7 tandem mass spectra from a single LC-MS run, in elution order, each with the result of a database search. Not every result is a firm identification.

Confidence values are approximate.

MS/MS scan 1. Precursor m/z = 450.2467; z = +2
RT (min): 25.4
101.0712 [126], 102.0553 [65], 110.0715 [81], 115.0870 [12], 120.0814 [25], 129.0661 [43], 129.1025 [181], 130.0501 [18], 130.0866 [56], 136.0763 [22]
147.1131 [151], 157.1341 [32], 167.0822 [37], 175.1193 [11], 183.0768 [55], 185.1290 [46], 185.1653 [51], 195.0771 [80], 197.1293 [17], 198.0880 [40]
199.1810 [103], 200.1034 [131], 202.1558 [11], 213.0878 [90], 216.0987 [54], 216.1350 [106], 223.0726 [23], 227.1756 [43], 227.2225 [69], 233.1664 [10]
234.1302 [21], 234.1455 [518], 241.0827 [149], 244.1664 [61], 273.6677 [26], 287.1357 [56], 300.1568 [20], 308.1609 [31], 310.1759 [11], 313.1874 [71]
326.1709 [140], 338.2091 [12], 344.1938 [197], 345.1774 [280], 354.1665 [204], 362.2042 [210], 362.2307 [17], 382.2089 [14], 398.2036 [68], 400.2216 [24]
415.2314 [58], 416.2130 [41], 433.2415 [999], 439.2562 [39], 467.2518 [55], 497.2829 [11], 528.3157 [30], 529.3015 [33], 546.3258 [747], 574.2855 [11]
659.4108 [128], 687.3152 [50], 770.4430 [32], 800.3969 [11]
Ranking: {"EE[-18.0106]ILAQSK": "low", "E[-18.0106]EILAQSK": "very low"}
Positional isomers that this scan does not fully resolve.
Fragment matches, assuming the first:
m/z 101.0712: imm. Q
m/z 102.0553: a(1)
m/z 129.1025: y(1)-H2O
m/z 130.0866: y(1)-NH3
m/z 147.1131: y(1)
m/z 157.1341: LA-CO internal
m/z 185.1290: LA internal
m/z 198.0880: QS-H2O internal
m/z 199.1810: IL-CO internal
m/z 200.1034: AQ internal
m/z 213.0878: a(2)
m/z 216.0987: QS internal
m/z 216.1350: y(2)-H2O
m/z 223.0726: b(2)-H2O
m/z 227.1756: IL internal
m/z 234.1455: y(2)
m/z 241.0827: b(2)
m/z 273.6677: y(5)(2+)
m/z 287.1357: AQS internal
m/z 313.1874: LAQ internal
m/z 326.1709: a(3)
m/z 338.2091: E[-18.0106]IL internal
m/z 344.1938: y(3)-H2O
m/z 345.1774: y(3)-NH3
m/z 354.1665: b(3)
m/z 362.2042: y(3)
m/z 400.2216: LAQS internal
m/z 415.2314: y(4)-H2O
m/z 416.2130: y(4)-NH3
m/z 433.2415: y(4)
m/z 439.2562: a(4)
m/z 467.2518: b(4)
m/z 528.3157: y(5)-H2O
m/z 529.3015: y(5)-NH3
m/z 546.3258: y(5)
m/z 659.4108: y(6)
m/z 770.4430: y(7)

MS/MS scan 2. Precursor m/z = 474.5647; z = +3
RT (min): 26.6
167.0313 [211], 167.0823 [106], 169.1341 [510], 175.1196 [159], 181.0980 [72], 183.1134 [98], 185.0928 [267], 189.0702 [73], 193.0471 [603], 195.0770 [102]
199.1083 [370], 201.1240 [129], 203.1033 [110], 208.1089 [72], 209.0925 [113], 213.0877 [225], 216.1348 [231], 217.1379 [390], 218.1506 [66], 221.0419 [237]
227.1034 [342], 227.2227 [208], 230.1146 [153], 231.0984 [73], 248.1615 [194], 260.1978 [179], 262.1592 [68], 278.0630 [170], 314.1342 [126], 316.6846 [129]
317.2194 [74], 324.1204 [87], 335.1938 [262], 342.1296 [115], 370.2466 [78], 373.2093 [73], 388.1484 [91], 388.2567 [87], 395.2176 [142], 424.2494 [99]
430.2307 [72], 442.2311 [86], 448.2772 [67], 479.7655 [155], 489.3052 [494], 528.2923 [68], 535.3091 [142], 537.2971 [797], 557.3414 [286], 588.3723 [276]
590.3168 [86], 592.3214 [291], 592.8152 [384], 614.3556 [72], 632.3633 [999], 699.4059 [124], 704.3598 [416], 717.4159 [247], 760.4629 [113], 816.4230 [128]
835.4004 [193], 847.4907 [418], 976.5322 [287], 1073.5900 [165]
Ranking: {"AC[+45.9877]QPESKPSISTK": "fairly high"}
Fragment matches:
m/z 167.0823: PS-H2O internal
m/z 183.1134: SI-H2O internal
m/z 185.0928: PS internal
m/z 193.0471: a(2)
m/z 199.1083: PE-CO internal
m/z 201.1240: SI internal
m/z 209.0925: PE-H2O internal
m/z 216.1348: SK internal
m/z 221.0419: b(2)
m/z 227.1034: PE internal
m/z 248.1615: y(2)
m/z 278.0630: C[+45.9877]Q internal
m/z 314.1342: PES internal
m/z 316.6846: y(6)(2+)
m/z 335.1938: y(3)
m/z 424.2494: y(8)(2+)
m/z 442.2311: PESK internal
m/z 448.2772: y(4)
m/z 479.7655: y(9)-H2O(2+)
m/z 528.2923: y(10)-H2O(2+)
m/z 535.3091: y(5)
m/z 537.2971: y(10)(2+)
m/z 592.3214: y(11)-H2O(2+)
m/z 592.8152: y(11)-NH3(2+)
m/z 614.3556: y(6)-H2O
m/z 632.3633: y(6)
m/z 760.4629: y(7)
m/z 847.4907: y(8)
m/z 976.5322: y(9)
m/z 1073.5900: y(10)

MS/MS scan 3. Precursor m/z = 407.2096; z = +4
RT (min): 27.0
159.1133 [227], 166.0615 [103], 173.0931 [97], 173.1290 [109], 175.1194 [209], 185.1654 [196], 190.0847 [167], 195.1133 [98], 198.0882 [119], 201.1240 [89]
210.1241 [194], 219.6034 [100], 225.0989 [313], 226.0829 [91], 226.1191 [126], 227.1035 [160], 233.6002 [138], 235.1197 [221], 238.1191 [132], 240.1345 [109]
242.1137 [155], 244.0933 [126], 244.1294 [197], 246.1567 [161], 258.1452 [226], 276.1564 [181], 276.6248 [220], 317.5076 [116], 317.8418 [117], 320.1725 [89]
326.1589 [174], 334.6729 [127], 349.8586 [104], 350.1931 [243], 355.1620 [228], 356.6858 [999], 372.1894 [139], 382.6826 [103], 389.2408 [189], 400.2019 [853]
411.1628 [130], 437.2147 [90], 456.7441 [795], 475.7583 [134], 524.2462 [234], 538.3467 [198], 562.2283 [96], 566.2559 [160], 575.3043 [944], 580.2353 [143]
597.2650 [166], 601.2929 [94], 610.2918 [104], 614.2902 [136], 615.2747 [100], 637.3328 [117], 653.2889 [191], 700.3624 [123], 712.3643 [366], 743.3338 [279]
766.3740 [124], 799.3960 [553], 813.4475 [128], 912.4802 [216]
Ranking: {"KDQS[-18.0106]SSVLSHGELEK": "very low", "KDQSS[-18.0106]SVLSHGELEK": "very low", "KDQSSS[-18.0106]VLSHGELEK": "very low"}
Positional isomers that this scan does not fully resolve.
Fragment matches, assuming the first:
m/z 173.1290: LS-CO internal
m/z 198.0882: QS[-18.0106] internal
m/z 201.1240: LS internal
m/z 225.0989: SH internal
m/z 226.1191: b(2)-H2O
m/z 227.1035: b(2)-NH3
m/z 244.0933: DQ internal
m/z 244.1294: b(2)
m/z 258.1452: y(2)-H2O
m/z 276.1564: y(2)
m/z 355.1620: b(3)-NH3
m/z 356.6858: y(6)(2+)
m/z 372.1894: b(3)
m/z 389.2408: y(3)
m/z 400.2019: y(7)(2+)
m/z 411.1628: SHGE internal
m/z 437.2147: HGEL internal
m/z 456.7441: y(8)(2+)
m/z 575.3043: y(5)
m/z 597.2650: b(6)-H2O
m/z 610.2918: b(12)-H2O(2+)
m/z 615.2747: b(6)
m/z 712.3643: y(6)
m/z 799.3960: y(7)
m/z 912.4802: y(8)

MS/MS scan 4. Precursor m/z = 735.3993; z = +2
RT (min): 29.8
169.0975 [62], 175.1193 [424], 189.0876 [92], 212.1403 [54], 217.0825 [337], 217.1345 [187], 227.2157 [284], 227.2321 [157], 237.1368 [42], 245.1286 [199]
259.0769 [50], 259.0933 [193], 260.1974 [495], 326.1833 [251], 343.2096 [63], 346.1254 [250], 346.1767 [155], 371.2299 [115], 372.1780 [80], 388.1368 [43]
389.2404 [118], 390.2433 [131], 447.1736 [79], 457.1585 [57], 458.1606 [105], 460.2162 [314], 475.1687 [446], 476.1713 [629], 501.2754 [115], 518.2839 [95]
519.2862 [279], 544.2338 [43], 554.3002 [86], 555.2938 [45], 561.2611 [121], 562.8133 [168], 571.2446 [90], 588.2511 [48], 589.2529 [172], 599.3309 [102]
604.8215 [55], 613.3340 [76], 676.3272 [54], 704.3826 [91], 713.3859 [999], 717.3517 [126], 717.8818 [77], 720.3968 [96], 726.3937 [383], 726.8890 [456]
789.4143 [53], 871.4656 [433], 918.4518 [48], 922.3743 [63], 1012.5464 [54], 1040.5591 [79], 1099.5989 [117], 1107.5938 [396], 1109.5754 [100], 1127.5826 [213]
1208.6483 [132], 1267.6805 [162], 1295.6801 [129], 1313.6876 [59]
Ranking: {"PFTPRPTATASPAR": "high"}
Fragment matches:
m/z 175.1193: y(1)
m/z 217.1345: a(2)
m/z 245.1286: b(2)
m/z 326.1833: y(3)-NH3
m/z 343.2096: y(3)
m/z 346.1767: b(3)
m/z 501.2754: y(5)
m/z 554.3002: y(11)-NH3(2+)
m/z 555.2938: b(11)-H2O(2+)
m/z 562.8133: y(11)(2+)
m/z 599.3309: b(5)
m/z 604.8215: y(12)-NH3(2+)
m/z 613.3340: y(12)(2+)
m/z 726.3937: p-H2O(2+)
m/z 726.8890: p-NH3(2+)
m/z 871.4656: y(9)
m/z 1040.5591: b(10)
m/z 1099.5989: a(11)
m/z 1107.5938: y(11)-NH3
m/z 1109.5754: b(11)-H2O
m/z 1127.5826: b(11)
m/z 1208.6483: y(12)-NH3
m/z 1267.6805: a(13)
m/z 1295.6801: b(13)

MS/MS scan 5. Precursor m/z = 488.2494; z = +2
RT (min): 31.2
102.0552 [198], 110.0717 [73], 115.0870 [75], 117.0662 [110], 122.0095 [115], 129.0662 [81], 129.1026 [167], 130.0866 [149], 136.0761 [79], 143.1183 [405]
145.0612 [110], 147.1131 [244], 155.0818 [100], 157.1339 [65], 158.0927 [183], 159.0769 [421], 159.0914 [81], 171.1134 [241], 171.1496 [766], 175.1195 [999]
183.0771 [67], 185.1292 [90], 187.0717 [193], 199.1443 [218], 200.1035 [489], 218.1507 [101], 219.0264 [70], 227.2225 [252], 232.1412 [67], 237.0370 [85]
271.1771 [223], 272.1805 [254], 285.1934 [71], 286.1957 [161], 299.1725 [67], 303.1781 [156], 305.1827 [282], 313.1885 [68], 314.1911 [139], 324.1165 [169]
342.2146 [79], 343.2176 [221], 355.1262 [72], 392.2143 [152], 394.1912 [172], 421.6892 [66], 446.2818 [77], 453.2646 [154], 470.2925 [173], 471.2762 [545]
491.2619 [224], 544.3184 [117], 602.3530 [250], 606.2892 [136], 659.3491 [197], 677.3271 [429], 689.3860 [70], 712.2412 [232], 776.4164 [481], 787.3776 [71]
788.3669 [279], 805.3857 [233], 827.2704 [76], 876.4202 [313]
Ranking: {"VAQADWSAK": "high"}
Fragment matches:
m/z 129.1026: y(1)-H2O
m/z 130.0866: y(1)-NH3
m/z 143.1183: a(2)
m/z 147.1131: y(1)
m/z 159.0914: imm. W
m/z 171.1134: b(2)
m/z 218.1507: y(2)
m/z 271.1771: a(3)
m/z 299.1725: b(3)
m/z 305.1827: y(3)
m/z 394.1912: y(7)-H2O(2+)
m/z 491.2619: y(4)
m/z 606.2892: y(5)
m/z 677.3271: y(6)
m/z 787.3776: y(7)-H2O
m/z 788.3669: y(7)-NH3
m/z 805.3857: y(7)
m/z 876.4202: y(8)

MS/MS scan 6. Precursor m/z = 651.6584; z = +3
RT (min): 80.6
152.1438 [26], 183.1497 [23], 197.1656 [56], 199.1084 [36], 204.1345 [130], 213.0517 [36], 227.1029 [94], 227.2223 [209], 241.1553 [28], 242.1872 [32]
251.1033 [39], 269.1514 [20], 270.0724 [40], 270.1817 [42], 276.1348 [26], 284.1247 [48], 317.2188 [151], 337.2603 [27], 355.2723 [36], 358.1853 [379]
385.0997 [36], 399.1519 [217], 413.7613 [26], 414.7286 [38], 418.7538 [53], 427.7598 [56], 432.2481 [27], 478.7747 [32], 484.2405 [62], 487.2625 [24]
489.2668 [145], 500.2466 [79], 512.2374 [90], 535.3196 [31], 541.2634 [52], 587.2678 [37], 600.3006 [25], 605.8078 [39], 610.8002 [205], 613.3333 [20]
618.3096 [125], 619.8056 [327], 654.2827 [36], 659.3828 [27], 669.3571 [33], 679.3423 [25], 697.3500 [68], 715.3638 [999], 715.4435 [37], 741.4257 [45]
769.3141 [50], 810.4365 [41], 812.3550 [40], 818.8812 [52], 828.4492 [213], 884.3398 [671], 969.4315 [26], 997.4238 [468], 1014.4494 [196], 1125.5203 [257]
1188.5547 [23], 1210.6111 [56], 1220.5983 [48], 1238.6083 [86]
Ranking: {"DN[-17.0265]GDLRDDLKLPEGDLGK": "medium"}
Fragment matches:
m/z 199.1084: PE-CO internal
m/z 204.1345: y(2)
m/z 213.0517: b(2)
m/z 227.1029: PE internal
m/z 242.1872: LK internal
m/z 270.0724: b(3)
m/z 284.1247: PEG internal
m/z 317.2188: y(3)
m/z 355.2723: LKL internal
m/z 358.1853: y(7)(2+)
m/z 385.0997: b(4)
m/z 399.1519: PEGD internal
m/z 414.7286: y(8)(2+)
m/z 432.2481: y(4)
m/z 478.7747: y(9)(2+)
m/z 489.2668: y(5)
m/z 500.2466: DLRD internal
m/z 512.2374: PEGDL internal
m/z 535.3196: y(10)(2+)
m/z 600.3006: y(6)-H2O
m/z 610.8002: b(11)-H2O(2+)
m/z 618.3096: y(6)
m/z 619.8056: b(11)(2+)
m/z 654.2827: b(6)
m/z 697.3500: y(7)-H2O
m/z 715.3638: y(7)
m/z 769.3141: b(7)
m/z 810.4365: y(8)-H2O
m/z 818.8812: b(15)(2+)
m/z 828.4492: y(8)
m/z 884.3398: b(8)
m/z 969.4315: a(9)
m/z 997.4238: b(9)
m/z 1125.5203: b(10)
m/z 1210.6111: a(11)
m/z 1220.5983: b(11)-H2O
m/z 1238.6083: b(11)

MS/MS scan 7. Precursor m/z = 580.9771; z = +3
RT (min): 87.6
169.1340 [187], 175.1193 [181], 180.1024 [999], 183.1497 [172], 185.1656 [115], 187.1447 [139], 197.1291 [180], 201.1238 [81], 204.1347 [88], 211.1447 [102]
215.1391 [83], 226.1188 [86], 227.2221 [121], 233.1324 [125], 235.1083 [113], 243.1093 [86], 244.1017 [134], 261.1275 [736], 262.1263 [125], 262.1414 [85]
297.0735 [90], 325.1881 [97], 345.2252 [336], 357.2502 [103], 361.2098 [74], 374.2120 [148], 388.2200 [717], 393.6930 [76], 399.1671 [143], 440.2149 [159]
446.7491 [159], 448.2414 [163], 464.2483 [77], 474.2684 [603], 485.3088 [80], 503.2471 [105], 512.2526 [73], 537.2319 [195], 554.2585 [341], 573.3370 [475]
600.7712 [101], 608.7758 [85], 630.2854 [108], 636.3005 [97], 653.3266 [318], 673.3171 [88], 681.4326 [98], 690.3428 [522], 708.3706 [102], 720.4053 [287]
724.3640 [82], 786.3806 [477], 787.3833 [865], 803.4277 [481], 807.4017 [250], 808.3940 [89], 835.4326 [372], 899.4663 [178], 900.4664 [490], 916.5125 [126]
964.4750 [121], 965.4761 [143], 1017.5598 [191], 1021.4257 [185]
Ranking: {"PLNDNVATLLNQSVDK": "high"}
Fragment matches:
m/z 183.1497: a(2)
m/z 211.1447: b(2)
m/z 262.1414: y(2)
m/z 325.1881: b(3)
m/z 361.2098: y(3)
m/z 440.2149: b(4)
m/z 448.2414: y(4)
m/z 537.2319: b(5)-NH3
m/z 554.2585: b(5)
m/z 636.3005: b(6)-NH3
m/z 653.3266: b(6)
m/z 673.3171: y(6)-NH3
m/z 690.3428: y(6)
m/z 724.3640: b(7)
m/z 803.4277: y(7)
m/z 807.4017: b(8)-H2O
m/z 916.5125: y(8)
m/z 1017.5598: y(9)

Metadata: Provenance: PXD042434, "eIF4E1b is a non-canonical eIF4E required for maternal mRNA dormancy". The sample comes from Danio rerio. Anti-GFP agarose immunoprecipitation from oocyte or embryo lysates, on-bead tryptic digestion; nanoLC (PepMap C18, 120 min gradient) on Orbitrap Exploris 480 or Orbitrap Eclipse with FAIMS, data-dependent acquisition. The digest was prepared with trypsin. Which fragmentation method? HCD.